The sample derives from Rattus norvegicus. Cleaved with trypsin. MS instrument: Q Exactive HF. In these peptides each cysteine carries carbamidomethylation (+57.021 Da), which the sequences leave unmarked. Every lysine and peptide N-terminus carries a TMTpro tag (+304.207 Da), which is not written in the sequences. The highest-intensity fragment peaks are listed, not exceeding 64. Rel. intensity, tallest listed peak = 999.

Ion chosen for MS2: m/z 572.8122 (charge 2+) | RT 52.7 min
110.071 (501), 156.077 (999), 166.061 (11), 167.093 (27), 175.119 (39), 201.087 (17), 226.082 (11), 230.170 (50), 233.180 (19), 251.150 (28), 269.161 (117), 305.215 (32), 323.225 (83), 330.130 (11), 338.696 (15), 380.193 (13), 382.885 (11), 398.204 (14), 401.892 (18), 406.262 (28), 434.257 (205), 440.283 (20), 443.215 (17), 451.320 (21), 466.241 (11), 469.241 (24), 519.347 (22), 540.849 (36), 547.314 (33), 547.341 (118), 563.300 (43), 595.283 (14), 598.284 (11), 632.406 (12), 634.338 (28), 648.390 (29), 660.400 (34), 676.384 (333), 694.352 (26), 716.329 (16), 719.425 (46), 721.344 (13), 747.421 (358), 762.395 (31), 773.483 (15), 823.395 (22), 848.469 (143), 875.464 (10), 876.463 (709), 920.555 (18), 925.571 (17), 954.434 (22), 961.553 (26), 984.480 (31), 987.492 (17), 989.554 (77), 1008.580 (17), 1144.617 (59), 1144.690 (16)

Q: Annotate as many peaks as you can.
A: 110.071 -> immonium H, 156.077 -> y1, 201.087 -> internal-EA, 251.150 -> y2-H2O, 269.161 -> y2, 305.215 -> whole tag, 330.130 -> internal-EAE, 380.193 -> y3-H2O, 398.204 -> y3, 406.262 -> a1, 434.257 -> b1, 443.215 -> internal-IEAE, 469.241 -> y4, 519.347 -> a2, 547.341 -> b2, 598.284 -> y5, 648.390 -> a3, 676.384 -> b3, 719.425 -> a4, 747.421 -> b4, 848.469 -> a5, 876.463 -> b5, 961.553 -> a6, 989.554 -> b6, 1144.617 -> precursor

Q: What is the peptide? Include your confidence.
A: {"EIEAEIH": "99%"}

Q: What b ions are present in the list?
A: b1, b2, b3, b4, b5 and b6.

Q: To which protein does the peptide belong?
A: Neurofilament medium polypeptide (Nefm, P12839), residues 127 to 133.

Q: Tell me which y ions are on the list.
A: y1, y2, y3, y4 and y5.